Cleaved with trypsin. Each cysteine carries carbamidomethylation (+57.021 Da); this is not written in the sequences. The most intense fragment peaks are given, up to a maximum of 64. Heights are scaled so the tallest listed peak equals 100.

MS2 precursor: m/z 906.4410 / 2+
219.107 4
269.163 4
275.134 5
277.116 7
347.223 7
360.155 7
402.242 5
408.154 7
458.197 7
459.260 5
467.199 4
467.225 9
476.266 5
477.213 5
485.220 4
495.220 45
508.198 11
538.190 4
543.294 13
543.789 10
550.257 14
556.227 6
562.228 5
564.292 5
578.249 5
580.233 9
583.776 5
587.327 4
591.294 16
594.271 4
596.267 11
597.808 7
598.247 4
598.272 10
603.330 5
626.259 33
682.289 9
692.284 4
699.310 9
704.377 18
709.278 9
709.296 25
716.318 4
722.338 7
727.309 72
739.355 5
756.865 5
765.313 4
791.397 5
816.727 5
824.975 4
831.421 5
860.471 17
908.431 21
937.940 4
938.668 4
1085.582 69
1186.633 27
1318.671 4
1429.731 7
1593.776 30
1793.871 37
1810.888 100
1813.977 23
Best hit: AFFEMTPQGVIDEISK
Est. probability: 99%
Modified residues: none
Calculated monoisotopic mass: 1810.8811 Da
Precursor mass error: -7.6 ppm
Cleavages seen: 9 of 15
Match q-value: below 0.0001
Assigned peaks:
219.107 4 b2
269.163 4 none
275.134 5 none
277.116 7 internal FE
347.223 7 y3
360.155 7 none
402.242 5 none
408.154 7 internal FEM
458.197 7 none
459.260 5 none
467.199 4 none
467.225 9 a4
476.266 5 y4
477.213 5 b4-H2O
485.220 4 none
495.220 45 b4
508.198 11 none
538.190 4 none
543.294 13 y10^2
543.789 10 none
550.257 14 none
556.227 6 none
562.228 5 none
564.292 5 none
578.249 5 none
580.233 9 none
583.776 5 none
587.327 4 none
591.294 16 y5
594.271 4 none
596.267 11 none
597.808 7 none
598.247 4 none
598.272 10 none
603.330 5 none
626.259 33 b5
682.289 9 none
692.284 4 none
699.310 9 a6
704.377 18 y6
709.278 9 none
709.296 25 b6-H2O
716.318 4 none
722.338 7 none
727.309 72 b6
739.355 5 none
756.865 5 none
765.313 4 none
791.397 5 none
816.727 5 none
824.975 4 none
831.421 5 none
860.471 17 y8
908.431 21 none
937.940 4 none
938.668 4 none
1085.582 69 y10
1186.633 27 y11
1318.671 4 none
1429.731 7 none
1593.776 30 y14
1793.871 37 none
1810.888 100 none
1813.977 23 none